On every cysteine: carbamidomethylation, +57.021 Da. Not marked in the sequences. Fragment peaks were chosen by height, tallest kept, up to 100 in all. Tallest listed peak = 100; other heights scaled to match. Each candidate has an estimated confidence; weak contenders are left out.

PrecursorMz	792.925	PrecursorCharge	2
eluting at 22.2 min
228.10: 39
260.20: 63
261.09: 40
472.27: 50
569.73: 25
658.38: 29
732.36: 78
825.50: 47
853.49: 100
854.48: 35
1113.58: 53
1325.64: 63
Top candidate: SRLQTAPVP[+15.9949]M[+15.9949]PDLK
ID confidence: 40%
Neutral mass: 1583.835 Da
Matched peaks: 260.20 y2, 472.27 y4, 732.36 y6, 853.49 b8, 1113.58 b10, 1325.64 b12, 261.09 internal-P[+15.9949]M[+15.9949]

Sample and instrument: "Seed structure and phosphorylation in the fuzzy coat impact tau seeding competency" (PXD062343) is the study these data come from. Source species: Homo sapiens. Protease used: trypsin. MS instrument: Orbitrap Exploris 480 | fragmentation: HCD.